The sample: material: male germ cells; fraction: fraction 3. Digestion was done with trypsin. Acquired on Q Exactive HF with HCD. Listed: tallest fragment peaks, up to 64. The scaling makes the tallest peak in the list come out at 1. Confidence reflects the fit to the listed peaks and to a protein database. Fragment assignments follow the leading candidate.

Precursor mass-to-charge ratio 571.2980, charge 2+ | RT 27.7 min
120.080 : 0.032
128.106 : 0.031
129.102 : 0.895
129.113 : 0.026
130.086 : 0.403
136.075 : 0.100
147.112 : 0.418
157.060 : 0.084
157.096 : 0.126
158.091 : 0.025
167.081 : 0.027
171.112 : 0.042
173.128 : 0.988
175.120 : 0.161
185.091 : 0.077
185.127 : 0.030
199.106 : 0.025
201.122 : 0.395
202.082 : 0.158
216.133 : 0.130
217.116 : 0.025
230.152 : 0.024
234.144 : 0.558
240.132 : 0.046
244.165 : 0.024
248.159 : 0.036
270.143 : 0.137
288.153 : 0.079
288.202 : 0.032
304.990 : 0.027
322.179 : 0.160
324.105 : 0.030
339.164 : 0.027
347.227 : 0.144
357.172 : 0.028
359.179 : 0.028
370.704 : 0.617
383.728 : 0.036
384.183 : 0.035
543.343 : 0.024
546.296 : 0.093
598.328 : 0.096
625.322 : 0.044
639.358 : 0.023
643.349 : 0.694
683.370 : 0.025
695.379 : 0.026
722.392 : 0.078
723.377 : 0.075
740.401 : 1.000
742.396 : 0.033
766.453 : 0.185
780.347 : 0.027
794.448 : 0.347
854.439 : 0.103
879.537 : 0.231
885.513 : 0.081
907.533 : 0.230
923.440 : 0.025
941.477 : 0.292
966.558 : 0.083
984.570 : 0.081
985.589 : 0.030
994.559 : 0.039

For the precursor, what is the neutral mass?
In daltons, 1140.581, from (m/z − 1.00728) × 2.

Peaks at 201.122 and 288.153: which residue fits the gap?
Gap 87.031: serine (S), residue mass 87.032.

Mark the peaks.
740.401: y7
173.128: a2
643.349: y6
370.704: y7(2+)
201.122: b2
941.477: y9
175.120: y1
322.179: y6(2+)
202.082: int. SN
270.143: b3-H2O
854.439: y8
546.296: y5
288.153: b3
722.392: y7-H2O
723.377: y7-NH3
384.183: b4-H2O
288.202: y2
339.164: int. PPGS
129.113: immonium R
158.091: y1-NH3

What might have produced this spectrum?
SISNPPGSNLR
P(correct): 99%
Apparently also in the isolation window: GVVGREPVLSK (2+), giving y1 147.112, b2 157.096, y2 234.144, y3 347.227, y5 543.343, b6 598.328, b7 695.379, b8 794.448, y8 885.513, b9 907.533, b10 994.559